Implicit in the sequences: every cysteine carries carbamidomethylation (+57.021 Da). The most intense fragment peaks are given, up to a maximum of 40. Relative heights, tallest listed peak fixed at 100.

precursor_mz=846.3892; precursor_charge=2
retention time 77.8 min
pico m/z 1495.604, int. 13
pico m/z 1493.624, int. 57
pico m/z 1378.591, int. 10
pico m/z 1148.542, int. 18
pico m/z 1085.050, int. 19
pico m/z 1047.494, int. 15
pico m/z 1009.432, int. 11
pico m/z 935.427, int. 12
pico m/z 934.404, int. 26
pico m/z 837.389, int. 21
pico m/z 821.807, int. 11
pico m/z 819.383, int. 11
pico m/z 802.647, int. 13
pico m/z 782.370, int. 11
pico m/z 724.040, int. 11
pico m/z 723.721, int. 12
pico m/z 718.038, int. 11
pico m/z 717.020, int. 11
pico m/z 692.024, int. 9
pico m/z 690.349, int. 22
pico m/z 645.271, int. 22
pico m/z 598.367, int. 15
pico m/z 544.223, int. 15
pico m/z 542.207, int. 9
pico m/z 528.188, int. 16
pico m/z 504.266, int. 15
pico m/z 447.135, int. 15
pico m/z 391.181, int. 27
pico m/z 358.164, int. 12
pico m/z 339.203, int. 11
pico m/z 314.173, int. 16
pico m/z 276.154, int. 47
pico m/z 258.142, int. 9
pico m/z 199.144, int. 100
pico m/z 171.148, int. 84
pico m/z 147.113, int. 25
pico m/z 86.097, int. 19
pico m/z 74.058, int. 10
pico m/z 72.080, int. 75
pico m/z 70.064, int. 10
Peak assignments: 72.08 [immonium V]; 86.10 [immonium L/I]; 147.11 [y1]; 171.15 [a2]; 199.14 [b2]; 258.14 [y2-H2O]; 276.15 [y2]; 314.17 [b3]; 391.18 [y3]; 447.14 [DDDT internal]; 504.27 [y4]; 544.22 [b5]; 645.27 [b6]; 690.35 [y5]; 819.38 [y6]; 837.39 [precursor-H2O++]; 934.40 [y7]; 1047.49 [y8]; 1148.54 [y9]; 1378.59 [y11]; 1493.62 [y12]
Ranking:
1. VVDDDTIDEWLDEK | 99%
Molecular formula: C73H110N16O30 | Calculated mass: 1690.7574 Da | Mass error: +3.8 ppm | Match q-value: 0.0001 | Protein: 2-oxoglutarate synthase subunit KorA (korA, I3R2X3) | Order taken from the database: none

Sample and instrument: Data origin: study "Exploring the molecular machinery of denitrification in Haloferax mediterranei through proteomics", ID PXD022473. Biological source: Haloferax mediterranei ATCC 33500. Proteins were digested with trypsin. The method of fragmentation was CID.